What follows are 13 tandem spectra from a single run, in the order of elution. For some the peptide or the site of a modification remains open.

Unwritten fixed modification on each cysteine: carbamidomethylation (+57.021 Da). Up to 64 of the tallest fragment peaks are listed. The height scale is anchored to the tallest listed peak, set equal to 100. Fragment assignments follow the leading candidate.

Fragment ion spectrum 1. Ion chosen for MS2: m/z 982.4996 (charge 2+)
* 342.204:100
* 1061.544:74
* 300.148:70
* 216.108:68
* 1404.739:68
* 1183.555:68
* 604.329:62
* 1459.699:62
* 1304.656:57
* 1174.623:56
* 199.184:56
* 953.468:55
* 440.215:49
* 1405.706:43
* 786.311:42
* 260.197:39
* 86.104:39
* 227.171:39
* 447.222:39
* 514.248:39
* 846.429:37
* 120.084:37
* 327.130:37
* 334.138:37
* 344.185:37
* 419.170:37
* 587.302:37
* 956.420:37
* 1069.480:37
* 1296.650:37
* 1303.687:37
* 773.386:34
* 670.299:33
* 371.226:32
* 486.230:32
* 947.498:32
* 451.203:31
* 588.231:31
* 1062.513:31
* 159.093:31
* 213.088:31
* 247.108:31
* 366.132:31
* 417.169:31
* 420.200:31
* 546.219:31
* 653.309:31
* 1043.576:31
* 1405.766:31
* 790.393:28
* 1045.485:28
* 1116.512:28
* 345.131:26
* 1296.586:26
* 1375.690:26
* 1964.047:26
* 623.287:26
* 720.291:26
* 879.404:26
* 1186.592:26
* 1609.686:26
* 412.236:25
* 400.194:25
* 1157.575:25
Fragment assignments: {"260.20": "y2", "604.33": "y5", "947.50": "y8", "1061.54": "y9", "1174.62": "y10", "1303.69": "y11", "1404.74": "y12", "342.20": "b3", "790.39": "b7", "371.23": "y3-H2O", "587.30": "y5-NH3", "334.14": "internal DAF", "447.22": "internal LDAF"}
Top hit: ILDAFTELNTELNTELK
Match confidence: 0.99
Next best: none
Precursor mass error: -15.4 ppm
Explained intensity: 26%
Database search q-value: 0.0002
Neutral mass: 1962.985 Da

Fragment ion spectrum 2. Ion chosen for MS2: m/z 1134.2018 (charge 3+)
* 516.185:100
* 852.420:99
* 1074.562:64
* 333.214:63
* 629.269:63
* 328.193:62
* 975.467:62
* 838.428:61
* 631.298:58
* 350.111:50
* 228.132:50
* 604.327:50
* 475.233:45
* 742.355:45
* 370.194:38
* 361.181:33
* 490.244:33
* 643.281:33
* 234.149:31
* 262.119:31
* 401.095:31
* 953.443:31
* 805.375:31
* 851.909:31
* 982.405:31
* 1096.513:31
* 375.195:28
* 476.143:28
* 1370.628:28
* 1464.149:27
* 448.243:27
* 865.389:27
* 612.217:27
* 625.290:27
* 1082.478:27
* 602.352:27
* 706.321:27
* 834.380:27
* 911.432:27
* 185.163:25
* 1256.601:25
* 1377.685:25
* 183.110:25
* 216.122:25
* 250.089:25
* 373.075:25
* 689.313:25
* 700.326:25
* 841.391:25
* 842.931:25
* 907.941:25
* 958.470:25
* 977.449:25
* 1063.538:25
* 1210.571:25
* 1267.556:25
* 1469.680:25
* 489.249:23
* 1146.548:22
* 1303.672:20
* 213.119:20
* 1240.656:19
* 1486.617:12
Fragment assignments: {"234.15": "y2", "333.21": "y3", "448.24": "y4", "604.33": "y6", "838.43": "y8", "1074.56": "y10", "851.91": "y16 2+", "328.19": "b3", "706.32": "b7", "1096.51": "b10", "958.47": "y9-NH3", "907.94": "y17-NH3 2+", "805.38": "b8-CH4SO", "185.16": "a2", "489.25": "internal NLNF"}
Top hit: VIDM[+15.9949]SSGYLNLNFVEPSSEDIVHSFGVDVSK
Match confidence: 0.90
Next best: none
Precursor mass error: -10.1 ppm
Explained intensity: 26%
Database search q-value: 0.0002
From protein: Neuraminyllactose-binding hemagglutinin (F7218_05985, A0A7K1P149)
Neutral mass: 3399.584 Da

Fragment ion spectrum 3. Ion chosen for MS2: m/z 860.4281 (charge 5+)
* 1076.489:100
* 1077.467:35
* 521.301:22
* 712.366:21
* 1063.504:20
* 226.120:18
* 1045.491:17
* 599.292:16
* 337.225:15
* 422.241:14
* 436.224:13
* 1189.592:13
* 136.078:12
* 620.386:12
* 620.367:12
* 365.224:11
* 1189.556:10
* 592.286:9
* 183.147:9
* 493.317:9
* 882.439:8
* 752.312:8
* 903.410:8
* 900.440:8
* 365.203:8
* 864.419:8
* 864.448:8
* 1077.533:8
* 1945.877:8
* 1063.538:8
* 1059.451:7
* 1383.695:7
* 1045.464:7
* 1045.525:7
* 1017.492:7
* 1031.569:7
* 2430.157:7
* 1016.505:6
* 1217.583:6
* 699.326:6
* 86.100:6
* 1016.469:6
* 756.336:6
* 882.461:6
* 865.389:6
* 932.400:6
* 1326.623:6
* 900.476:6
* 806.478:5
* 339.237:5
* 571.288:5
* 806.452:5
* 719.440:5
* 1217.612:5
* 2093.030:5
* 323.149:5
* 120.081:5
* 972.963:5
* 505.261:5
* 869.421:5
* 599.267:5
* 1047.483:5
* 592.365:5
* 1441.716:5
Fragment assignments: {"505.26": "y4", "592.29": "y5", "752.31": "y6", "865.39": "y7", "1076.49": "y9", "1189.59": "y10", "1326.62": "y11", "972.96": "y17 2+", "2430.16": "y21", "2093.03": "y39 2+", "436.22": "b5", "599.29": "b6", "712.37": "b7", "900.44": "b9", "1063.50": "b10", "1217.58": "b12", "1059.45": "y9-NH3", "882.44": "b9-H2O", "1045.53": "b10-H2O", "882.46": "b18-H2O 2+", "521.30": "internal PGPIGV", "120.08": "immonium F", "136.08": "immonium Y"}
Top hit: IGGHAYLSTYPGPIGVVVSPQLFGLNNYGHIPNLCSLCGR
Match confidence: 0.90
Next best: none
Precursor mass error: -12.2 ppm
Explained intensity: 48%
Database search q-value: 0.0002
Neutral mass: 4297.104 Da

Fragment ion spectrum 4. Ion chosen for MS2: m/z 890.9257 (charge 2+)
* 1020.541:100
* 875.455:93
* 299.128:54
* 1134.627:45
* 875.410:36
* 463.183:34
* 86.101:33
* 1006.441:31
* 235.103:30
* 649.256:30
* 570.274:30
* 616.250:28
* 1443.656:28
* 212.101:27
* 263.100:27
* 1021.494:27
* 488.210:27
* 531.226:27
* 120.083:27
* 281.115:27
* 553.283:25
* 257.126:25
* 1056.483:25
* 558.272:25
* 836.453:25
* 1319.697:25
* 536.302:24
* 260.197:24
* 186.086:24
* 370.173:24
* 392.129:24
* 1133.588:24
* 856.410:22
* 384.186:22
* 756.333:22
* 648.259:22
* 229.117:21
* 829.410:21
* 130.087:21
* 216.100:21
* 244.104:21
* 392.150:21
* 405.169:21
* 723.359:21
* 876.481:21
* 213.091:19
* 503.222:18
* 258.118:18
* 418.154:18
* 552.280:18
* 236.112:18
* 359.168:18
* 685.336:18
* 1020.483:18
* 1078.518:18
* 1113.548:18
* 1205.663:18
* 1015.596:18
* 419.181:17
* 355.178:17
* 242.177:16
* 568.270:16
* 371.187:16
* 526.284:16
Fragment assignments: {"260.20": "y2", "536.30": "y4", "1020.54": "y9", "263.10": "b2", "392.15": "b3", "463.18": "b4", "648.26": "b6", "130.09": "y1-NH3", "235.10": "a2", "120.08": "immonium F"}
Top hit: DFEANAIGQIGEEFLK
Match confidence: 0.90
Next best: none
Precursor mass error: -17.4 ppm
Explained intensity: 20%
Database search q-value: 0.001
Neutral mass: 1779.837 Da

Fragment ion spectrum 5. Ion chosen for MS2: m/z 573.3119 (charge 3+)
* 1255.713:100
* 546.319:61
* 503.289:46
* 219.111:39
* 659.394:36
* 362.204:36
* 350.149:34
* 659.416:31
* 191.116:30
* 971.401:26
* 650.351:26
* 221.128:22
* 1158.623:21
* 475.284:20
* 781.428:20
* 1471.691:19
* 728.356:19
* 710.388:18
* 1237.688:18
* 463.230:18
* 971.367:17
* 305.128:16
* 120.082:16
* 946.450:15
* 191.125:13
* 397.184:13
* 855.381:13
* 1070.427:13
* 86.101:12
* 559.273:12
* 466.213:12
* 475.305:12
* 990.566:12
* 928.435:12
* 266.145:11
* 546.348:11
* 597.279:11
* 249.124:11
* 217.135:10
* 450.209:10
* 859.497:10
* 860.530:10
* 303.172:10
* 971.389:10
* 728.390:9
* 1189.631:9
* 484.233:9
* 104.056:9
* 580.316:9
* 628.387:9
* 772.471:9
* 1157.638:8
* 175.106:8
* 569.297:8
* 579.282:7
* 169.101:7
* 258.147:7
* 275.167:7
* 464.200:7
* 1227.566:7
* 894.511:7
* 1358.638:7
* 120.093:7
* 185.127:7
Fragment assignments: {"275.17": "y2", "362.20": "y3", "475.28": "y4", "546.32": "y5", "659.42": "y6", "990.57": "y9", "1255.71": "y12", "219.11": "b2", "350.15": "b3", "463.23": "b4", "728.39": "b7", "946.45": "b9", "258.15": "y2-NH3", "1237.69": "y12-H2O", "928.44": "b9-H2O", "191.12": "a2", "185.13": "internal IA", "120.08": "immonium F"}
Top hit: AFMLPPAMSLIALSQK
Match confidence: 0.99
Next best: none
Precursor mass error: -9.8 ppm
Explained intensity: 43%
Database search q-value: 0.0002
From protein: Uncharacterized aminotransferase jhp_0673 (jhp_0673, Q9ZLA7)
Neutral mass: 1716.914 Da

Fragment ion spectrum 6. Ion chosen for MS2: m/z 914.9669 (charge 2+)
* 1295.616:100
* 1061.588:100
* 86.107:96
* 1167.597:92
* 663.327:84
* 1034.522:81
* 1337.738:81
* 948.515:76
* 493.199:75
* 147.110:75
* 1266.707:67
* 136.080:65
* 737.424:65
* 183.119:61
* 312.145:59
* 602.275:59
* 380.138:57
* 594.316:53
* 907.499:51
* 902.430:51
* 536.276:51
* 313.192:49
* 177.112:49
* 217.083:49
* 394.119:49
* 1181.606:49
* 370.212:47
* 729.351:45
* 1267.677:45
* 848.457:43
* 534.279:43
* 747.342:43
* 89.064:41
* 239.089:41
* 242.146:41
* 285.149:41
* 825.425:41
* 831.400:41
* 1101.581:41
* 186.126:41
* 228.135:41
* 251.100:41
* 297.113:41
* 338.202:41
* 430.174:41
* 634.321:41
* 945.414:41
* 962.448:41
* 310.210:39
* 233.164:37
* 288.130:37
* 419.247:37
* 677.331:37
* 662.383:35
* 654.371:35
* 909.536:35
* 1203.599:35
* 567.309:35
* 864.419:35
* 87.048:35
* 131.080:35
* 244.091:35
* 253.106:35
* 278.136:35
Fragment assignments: {"147.11": "y1", "567.31": "y5", "737.42": "y7", "217.08": "b2", "380.14": "b3", "663.33": "b6", "662.38": "y6-H2O", "962.45": "b9-NH3"}
Top hit: TDYLAVMQGLGLTVGYK
Match confidence: 0.90
Next best: none
Precursor mass error: -13.6 ppm
Explained intensity: 14%
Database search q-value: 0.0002
Neutral mass: 1827.919 Da

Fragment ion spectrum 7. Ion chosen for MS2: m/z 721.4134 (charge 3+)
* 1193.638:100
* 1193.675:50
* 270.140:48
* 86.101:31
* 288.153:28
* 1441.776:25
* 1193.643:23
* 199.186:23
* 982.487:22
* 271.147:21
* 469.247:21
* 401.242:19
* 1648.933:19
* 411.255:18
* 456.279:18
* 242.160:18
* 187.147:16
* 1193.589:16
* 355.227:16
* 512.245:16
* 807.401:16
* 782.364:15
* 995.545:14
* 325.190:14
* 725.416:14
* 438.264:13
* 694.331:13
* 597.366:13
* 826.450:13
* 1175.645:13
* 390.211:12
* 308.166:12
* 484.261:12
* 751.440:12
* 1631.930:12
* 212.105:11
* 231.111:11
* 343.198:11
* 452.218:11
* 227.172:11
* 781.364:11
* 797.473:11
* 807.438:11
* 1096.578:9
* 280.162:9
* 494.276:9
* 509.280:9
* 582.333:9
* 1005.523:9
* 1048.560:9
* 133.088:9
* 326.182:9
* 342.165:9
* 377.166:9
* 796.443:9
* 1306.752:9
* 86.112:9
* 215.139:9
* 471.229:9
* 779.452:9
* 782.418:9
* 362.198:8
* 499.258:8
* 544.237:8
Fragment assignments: {"469.25": "y4", "582.33": "y5", "995.55": "y9", "1193.68": "y11", "1306.75": "y12", "1648.93": "y15", "288.15": "b3", "401.24": "b4", "452.22": "y4-NH3", "779.45": "y7-NH3", "1175.65": "y11-H2O", "1631.93": "y15-NH3", "270.14": "b3-H2O", "725.42": "b7-H2O", "343.20": "internal LQT", "456.28": "internal ILQT"}
Top hit: SSLILQTLLPTAQTLLNHAK
Match confidence: 0.90
Next best: none
Precursor mass error: -13.3 ppm
Explained intensity: 30%
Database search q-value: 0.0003
From protein: UvrABC system protein A (uvrA, P56474)
Neutral mass: 2161.218 Da

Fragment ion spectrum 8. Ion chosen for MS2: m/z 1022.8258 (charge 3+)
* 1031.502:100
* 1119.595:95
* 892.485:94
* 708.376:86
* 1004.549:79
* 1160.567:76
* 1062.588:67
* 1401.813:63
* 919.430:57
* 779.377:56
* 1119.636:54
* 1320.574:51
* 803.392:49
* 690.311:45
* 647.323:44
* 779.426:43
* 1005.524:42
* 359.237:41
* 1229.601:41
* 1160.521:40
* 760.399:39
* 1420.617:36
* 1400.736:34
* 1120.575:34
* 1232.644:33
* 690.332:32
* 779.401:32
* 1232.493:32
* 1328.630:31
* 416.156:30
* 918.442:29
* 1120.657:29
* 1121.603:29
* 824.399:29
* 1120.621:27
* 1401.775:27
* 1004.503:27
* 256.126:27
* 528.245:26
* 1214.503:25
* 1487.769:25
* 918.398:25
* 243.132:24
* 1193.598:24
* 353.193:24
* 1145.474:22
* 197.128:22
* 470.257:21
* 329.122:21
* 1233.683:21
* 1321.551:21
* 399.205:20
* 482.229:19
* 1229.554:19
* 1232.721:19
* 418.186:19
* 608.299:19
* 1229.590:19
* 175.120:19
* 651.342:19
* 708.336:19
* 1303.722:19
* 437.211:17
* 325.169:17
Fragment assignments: {"175.12": "y1", "359.24": "y3", "651.34": "y5", "708.38": "y6", "779.40": "y7", "892.49": "y8", "1062.59": "y10", "1119.64": "y11", "1232.72": "y12", "1303.72": "y13", "482.23": "b4", "690.31": "b6", "803.39": "b7", "918.44": "b8", "1031.50": "b9", "1160.57": "b10", "1320.57": "b11", "197.13": "a2", "256.13": "internal SPA", "416.16": "internal CSPA", "437.21": "internal AHLD"}
Top hit: [-17.0265]-QIQEAHLDIECVCSPAIGGILAGYELAR
Match confidence: 0.99
Next best: none
Precursor mass error: -12.9 ppm
Explained intensity: 39%
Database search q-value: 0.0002
From protein: Orotate phosphoribosyltransferase (pyrE, A0ABD6QW42)
Neutral mass: 3065.456 Da

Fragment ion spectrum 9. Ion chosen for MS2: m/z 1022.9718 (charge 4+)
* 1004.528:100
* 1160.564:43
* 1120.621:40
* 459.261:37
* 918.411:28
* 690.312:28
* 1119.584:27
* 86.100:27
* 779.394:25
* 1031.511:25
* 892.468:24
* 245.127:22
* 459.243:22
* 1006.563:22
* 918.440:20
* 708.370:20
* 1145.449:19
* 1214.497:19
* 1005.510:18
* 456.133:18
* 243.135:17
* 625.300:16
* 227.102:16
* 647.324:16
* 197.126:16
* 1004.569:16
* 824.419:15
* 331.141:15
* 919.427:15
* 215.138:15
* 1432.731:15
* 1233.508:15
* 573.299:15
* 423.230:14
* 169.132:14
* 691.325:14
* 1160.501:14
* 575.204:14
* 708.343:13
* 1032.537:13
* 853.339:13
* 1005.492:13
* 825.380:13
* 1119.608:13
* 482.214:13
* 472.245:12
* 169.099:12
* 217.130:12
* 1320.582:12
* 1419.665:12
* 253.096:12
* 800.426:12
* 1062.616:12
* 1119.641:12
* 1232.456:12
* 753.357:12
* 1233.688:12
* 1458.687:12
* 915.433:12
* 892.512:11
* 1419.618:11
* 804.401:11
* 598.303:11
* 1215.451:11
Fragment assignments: {"647.32": "y6", "1004.53": "y9", "1432.73": "y13", "243.14": "b2", "472.25": "b4", "708.34": "y13-NH3 2+", "1214.50": "b10-H2O", "1320.58": "b23-NH3 2+", "215.14": "a2"}
Top hit: LETQEDHYESIEDIPEPVMAQAMGEELPFLNESVAK
Match confidence: 0.60
Next best: something else (confidence 0.40)
Neutral mass: 4087.858 Da

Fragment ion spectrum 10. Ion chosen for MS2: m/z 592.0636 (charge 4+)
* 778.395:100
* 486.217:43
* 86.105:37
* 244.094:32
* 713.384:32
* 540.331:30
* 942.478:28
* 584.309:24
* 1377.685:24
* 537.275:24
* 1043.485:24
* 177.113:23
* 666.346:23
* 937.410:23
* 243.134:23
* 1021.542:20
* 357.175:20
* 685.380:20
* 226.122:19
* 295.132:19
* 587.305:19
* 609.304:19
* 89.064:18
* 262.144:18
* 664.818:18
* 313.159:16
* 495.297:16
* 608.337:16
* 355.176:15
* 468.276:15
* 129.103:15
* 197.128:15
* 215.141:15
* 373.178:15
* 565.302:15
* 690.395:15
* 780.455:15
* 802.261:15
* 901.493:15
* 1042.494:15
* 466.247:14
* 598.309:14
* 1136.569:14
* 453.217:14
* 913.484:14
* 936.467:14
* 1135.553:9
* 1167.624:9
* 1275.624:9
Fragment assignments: {"262.14": "y2", "537.28": "y5", "778.40": "y8", "243.13": "b2", "357.18": "b3", "486.22": "b4", "129.10": "y1-H2O", "215.14": "a2"}
Top hit: LENEILGLHFPNPLGLAAGFDK
Match confidence: 0.90
Next best: none
Precursor mass error: -9.5 ppm
Explained intensity: 25%
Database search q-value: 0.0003
From protein: Dihydroorotate dehydrogenase (quinone) (pyrD, O25655)
Neutral mass: 2364.225 Da

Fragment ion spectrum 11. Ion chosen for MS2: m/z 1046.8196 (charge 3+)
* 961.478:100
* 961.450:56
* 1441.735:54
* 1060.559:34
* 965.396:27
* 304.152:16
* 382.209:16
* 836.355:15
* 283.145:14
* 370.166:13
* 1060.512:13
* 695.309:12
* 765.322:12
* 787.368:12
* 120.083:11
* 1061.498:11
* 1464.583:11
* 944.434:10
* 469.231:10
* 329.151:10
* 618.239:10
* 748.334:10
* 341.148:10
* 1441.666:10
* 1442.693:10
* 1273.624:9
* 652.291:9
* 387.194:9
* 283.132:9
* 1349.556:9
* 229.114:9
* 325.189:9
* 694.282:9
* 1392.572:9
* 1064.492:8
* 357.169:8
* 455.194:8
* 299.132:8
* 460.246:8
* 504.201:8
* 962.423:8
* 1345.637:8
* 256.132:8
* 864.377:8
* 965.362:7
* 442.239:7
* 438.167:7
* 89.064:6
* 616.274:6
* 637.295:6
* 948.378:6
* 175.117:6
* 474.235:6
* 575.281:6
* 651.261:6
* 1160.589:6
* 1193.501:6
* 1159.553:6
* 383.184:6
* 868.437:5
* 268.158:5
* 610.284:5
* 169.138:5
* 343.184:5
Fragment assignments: {"175.12": "y1", "387.19": "y3", "474.24": "y4", "637.30": "y5", "961.48": "y9", "1060.56": "y10", "1441.74": "y14", "341.15": "b3", "455.19": "b4", "765.32": "b6", "836.36": "b7", "965.40": "b8", "1193.50": "b10", "370.17": "y3-NH3", "944.43": "y9-NH3", "438.17": "b4-NH3", "948.38": "b8-NH3", "256.13": "internal SPA", "325.19": "internal PGIG", "382.21": "internal PANV", "575.28": "internal PGIGYS", "120.08": "immonium F"}
Top hit: NPENYFAEVEQAAFSPANVVPGIGYSPDR
Match confidence: 0.90
Next best: none
Precursor mass error: -11.5 ppm
Explained intensity: 48%
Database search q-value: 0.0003
From protein: Catalase (katA, P77872)
Neutral mass: 3137.437 Da

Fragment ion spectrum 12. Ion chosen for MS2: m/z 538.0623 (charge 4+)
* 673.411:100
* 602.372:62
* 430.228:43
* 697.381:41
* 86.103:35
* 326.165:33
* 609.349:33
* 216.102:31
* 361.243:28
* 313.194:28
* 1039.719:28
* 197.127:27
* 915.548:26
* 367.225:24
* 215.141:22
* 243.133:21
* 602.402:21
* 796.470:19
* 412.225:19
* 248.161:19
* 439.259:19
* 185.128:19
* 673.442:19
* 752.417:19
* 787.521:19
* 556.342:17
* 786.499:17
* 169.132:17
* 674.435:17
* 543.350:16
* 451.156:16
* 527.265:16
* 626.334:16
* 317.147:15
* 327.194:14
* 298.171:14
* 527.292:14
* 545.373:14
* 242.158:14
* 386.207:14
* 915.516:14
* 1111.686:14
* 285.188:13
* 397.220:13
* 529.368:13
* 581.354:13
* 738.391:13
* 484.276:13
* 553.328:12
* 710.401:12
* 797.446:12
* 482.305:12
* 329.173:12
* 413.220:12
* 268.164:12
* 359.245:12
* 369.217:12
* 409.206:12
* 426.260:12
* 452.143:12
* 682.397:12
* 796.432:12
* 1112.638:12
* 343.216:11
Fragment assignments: {"248.16": "y2", "361.24": "y3", "545.37": "y5", "673.41": "y7", "786.50": "y8", "915.55": "y9", "1111.69": "y11", "556.34": "y11 2+", "430.23": "b5", "527.29": "b6", "697.38": "b8", "796.47": "b9", "412.23": "b5-H2O", "268.16": "internal PVA", "439.26": "internal VLEP"}
Top hit: SGAITPVAVLEPVEIAGAIITK
Match confidence: 0.99
Next best: none
Precursor mass error: -9.5 ppm
Explained intensity: 31%
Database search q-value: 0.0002
From protein: DNA ligase (ligA, A0AAE7APH1)
Neutral mass: 2148.220 Da

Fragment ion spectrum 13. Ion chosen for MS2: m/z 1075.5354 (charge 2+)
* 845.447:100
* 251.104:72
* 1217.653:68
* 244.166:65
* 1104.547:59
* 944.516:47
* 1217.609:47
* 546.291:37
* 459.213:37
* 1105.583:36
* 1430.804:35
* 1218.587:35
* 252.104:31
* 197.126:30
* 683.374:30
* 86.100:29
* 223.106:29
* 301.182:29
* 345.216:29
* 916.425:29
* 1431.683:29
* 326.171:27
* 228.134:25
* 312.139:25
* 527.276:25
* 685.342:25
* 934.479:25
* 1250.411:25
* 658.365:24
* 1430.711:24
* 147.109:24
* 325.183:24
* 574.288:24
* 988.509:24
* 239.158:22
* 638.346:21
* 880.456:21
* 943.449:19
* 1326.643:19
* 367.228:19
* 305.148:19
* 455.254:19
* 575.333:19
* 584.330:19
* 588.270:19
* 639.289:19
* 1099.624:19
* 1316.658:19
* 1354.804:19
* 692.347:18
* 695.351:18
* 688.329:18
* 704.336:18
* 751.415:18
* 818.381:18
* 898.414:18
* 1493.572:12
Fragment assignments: {"244.17": "y2", "345.22": "y3", "845.45": "y8", "944.52": "y9", "1104.55": "y10", "1217.65": "y11", "251.10": "b2", "574.29": "b5-NH3", "916.43": "b8-NH3", "223.11": "a2"}
Top hit: SYLNLENVLCVGGSWLTPK
Match confidence: 0.90
Next best: none
Precursor mass error: -14.7 ppm
Explained intensity: 32%
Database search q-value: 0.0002
Neutral mass: 2149.056 Da

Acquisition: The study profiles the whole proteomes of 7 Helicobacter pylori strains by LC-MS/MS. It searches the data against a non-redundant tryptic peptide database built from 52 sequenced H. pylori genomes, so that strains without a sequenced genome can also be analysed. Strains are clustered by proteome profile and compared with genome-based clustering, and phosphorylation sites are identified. Conditions of this sample: organism: Helicobacter pylori. Peptides were generated by digestion with trypsin.